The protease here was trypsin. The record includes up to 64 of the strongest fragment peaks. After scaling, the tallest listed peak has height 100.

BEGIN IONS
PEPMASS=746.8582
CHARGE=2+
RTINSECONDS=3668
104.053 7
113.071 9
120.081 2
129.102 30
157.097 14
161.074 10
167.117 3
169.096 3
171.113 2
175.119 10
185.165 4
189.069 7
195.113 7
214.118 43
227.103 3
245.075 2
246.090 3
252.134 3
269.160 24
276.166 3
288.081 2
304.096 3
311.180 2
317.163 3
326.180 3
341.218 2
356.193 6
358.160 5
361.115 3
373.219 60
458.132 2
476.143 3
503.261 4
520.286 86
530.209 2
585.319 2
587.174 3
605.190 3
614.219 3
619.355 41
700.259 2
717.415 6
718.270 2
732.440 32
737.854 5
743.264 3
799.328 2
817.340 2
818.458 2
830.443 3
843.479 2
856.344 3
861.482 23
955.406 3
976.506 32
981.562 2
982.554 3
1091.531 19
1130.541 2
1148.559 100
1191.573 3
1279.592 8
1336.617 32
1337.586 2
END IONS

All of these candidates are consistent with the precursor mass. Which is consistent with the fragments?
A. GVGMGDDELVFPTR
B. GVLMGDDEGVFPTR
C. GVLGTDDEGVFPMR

Pick A, GVGMGDDELVFPTR.

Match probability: 99%
What each peak is: {"imm. M": 104.053, "imm. F": 120.081, "a(2)": 129.102, "b(2)": 157.097, "internal GM-CO": 161.074, "y(1)": 175.119, "internal GM": 189.069, "b(3)": 214.118, "internal DE": 245.075, "internal GMG": 246.090, "y(2)": 276.166, "internal GDD": 288.081, "internal MGD": 304.096, "y(3)-NH3": 356.193, "internal DEL": 358.160, "internal GMGD": 361.115, "y(3)": 373.219, "y(4)-NH3": 503.261, "y(4)": 520.286, "b(7)-H2O": 614.219, "y(5)": 619.355, "y(6)": 732.440, "p-H2O²⁺": 737.854, "b(8)-H2O": 743.264, "b(9)-H2O": 856.344, "y(7)": 861.482, "y(8)": 976.506, "y(9)": 1091.531, "y(10)-H2O": 1130.541, "y(10)": 1148.559, "y(11)": 1279.592, "y(12)": 1336.617}